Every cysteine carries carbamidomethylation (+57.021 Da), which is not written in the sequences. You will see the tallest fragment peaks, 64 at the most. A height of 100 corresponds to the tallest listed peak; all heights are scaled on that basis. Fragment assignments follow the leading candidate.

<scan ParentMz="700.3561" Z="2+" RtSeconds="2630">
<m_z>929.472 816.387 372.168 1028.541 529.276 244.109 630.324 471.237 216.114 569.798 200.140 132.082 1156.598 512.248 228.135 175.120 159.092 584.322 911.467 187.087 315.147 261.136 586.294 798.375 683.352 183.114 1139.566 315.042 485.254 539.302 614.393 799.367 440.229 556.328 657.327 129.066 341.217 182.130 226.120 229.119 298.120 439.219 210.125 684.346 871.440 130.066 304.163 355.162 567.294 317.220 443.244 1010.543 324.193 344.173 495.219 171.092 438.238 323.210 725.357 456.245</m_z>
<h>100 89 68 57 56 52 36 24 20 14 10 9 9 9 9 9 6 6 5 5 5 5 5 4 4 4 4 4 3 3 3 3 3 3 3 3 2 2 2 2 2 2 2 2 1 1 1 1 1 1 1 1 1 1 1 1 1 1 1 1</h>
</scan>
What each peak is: y1 175.120, y2 304.163, y4 529.276, y5 630.324, y7 816.387, y8 929.472, y9 1028.541, y10 1156.598, b2 244.109, b3 372.168, b4 471.237, b5 584.322, b8 871.440, y4-17 512.248, y6-18 683.352, y7-18 798.375, y7-17 799.367, y8-18 911.467, y10-17 1139.566, y10-18^2 569.798, b5-17 567.294, a2 216.114, a3 344.173, a4 443.244, a5 556.328, int(QV-28) 200.140, int(PQ) 226.120, int(QV) 228.135, int(LD) 229.119, int(WQ) 315.147, int(QVL) 341.217, int(PQE) 355.162, int(QVLD) 456.245, imm. W 159.092
Rank 1: GWQVLDATPQER
ID confidence: 99%
Molecular formula: C61H94N18O20
Error: +6.0 ppm
Bond coverage: 8 of 11
Protein match: Protein-glutamine gamma-glutamyltransferase E (TGM3, Q08188)
Stretches of unproven order: G1-W2, D6-A7, P9-Q10

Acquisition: Organism of origin: Homo sapiens. The fragments were produced by HCD.